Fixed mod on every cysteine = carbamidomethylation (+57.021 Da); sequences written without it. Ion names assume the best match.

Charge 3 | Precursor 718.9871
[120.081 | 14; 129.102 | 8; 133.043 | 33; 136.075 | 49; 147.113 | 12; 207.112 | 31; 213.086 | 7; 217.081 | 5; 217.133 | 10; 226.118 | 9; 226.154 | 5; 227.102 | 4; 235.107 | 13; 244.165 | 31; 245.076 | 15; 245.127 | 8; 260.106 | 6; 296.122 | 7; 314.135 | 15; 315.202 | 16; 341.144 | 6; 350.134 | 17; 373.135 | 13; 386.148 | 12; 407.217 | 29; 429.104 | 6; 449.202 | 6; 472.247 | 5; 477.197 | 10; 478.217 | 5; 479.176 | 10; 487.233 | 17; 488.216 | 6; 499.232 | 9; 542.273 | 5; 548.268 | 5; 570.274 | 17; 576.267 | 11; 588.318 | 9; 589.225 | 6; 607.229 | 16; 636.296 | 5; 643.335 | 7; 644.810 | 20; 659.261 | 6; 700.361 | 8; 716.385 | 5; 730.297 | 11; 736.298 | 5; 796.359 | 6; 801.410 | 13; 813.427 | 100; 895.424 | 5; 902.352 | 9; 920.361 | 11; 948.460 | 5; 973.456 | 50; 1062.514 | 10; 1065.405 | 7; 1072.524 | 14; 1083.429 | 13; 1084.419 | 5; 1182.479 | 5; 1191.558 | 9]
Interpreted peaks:
120.08 → Imm-F
129.10 → y1-H2O
133.04 → Imm-C(cam)
136.08 → Imm-Y
147.11 → y1
207.11 → a2
213.09 → internal PD
217.08 → internal DT
226.12 → internal QP
226.15 → y2-H2O
235.11 → b2
244.17 → y2
245.08 → internal DE
260.11 → internal VC
296.12 → internal PDT-H2O
314.14 → internal PDT
315.20 → y3
341.14 → internal QPD
350.13 → b3
373.14 → internal DEQ
386.15 → internal CPQ
407.22 → y7²⁺
477.20 → internal PDTY
479.18 → b4
487.23 → y8²⁺
499.23 → internal PQCI
576.27 → internal PDTYV
588.32 → y5
589.23 → b5-H2O
607.23 → b5
736.30 → internal PDTYVC
813.43 → y7
902.35 → b8-H2O
920.36 → b8
973.46 → y8
1065.41 → b9-H2O
1072.52 → y9
1083.43 → b9
Top candidate: SFDEQPDTYVCPQCIAPK
Chance of being right: 99%
Other candidates: n/a
Modifications: only the fixed ones | Backbone bonds with an ion: 12 of 17 | Measured neutral mass: 2153.939 Da

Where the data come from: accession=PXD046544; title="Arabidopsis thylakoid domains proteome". The sample is from Arabidopsis thaliana. The study maps the protein composition of thylakoid membrane domains (grana, grana margins or connecting domain, curvature, stroma lamellae) in Arabidopsis. Thylakoids were fractionated by digitonin solubilisation and differential centrifugation, and fractions were analysed by shotgun proteomics. The two runs here are a grana and a stroma lamellae fraction. Sample details: strain: Col-0; genotype: wild type; material: thylakoid stroma lamellae fraction. The proteins underwent trypsin digestion. Fragmentation by HCD; spectra measured on Q Exactive.